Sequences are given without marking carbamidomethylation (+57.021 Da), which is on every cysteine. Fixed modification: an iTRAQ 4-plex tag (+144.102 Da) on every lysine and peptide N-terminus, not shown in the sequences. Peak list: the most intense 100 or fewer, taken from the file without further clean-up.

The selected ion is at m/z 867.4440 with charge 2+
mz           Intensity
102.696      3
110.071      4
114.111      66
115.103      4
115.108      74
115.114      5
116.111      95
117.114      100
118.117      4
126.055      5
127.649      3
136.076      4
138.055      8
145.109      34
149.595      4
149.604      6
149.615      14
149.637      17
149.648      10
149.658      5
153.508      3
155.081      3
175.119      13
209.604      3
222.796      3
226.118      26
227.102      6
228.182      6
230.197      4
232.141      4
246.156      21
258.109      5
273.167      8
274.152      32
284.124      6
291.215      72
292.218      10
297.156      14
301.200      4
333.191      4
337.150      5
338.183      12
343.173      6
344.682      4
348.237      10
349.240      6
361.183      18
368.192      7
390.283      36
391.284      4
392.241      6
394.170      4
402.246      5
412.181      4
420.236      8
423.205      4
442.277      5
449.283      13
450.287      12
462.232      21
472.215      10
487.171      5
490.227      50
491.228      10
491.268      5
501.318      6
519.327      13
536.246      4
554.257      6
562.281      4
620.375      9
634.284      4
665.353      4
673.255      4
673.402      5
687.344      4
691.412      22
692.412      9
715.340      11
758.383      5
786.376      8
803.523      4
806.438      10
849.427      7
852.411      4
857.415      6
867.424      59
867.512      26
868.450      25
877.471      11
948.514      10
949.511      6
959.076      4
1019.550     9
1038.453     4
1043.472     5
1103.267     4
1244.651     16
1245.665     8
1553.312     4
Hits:
1) ESEPQAAADATEVK, 99%
Share of listed intensity explained: 69%; Protein: Brain acid soluble protein 1 (Basp1, Q91XV3); Protein's organism: Mus musculus; Neutral mass: 1732.873 Da
Fragment annotation: 117.114 is reporter, 116.111 is reporter, 115.108 is reporter, 291.215 is y1, 114.111 is reporter, 490.227 is b3, 390.283 is y2, 145.109 is whole tag, 274.152 is b1, 226.118 is internal-PQ, 691.412 is y5, 246.156 is a1, 462.232 is a3, 361.183 is b2, 1244.651 is y11, 297.156 is internal-PQA, 519.327 is y3, 877.471 is y7, 715.340 is b5, 806.438 is y6, 491.228 is b3 isotope, 948.514 is y8, 472.215 is b3-H2O, 292.218 is y1 isotope, 1019.550 is y9, 620.375 is y4, 692.412 is y5 isotope, 786.376 is b6, 1245.665 is y11 isotope, 368.192 is internal-PQAA, 343.173 is b2-H2O, 227.102 is internal-EP, 554.257 is internal-PQAAAD, 949.511 is y8 isotope, 501.318 is y3-H2O, 857.415 is b7, 758.383 is a6, 258.109 is internal-AAD, 115.114 is reporter, 673.402 is y5-H2O, 1043.472 is b9, 687.344 is a5, 115.103 is reporter, 118.117 is reporter isotope, 333.191 is a2, 391.284 is y2 isotope

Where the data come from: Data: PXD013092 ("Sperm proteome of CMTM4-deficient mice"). Taxon: Mus musculus. Recorded for this sample: material: sperm; itraq mix: Cmtm4 knockout and wild type. The protein sample was treated with trypsin for digestion. Tandem mass spectra were obtained on Q Exactive.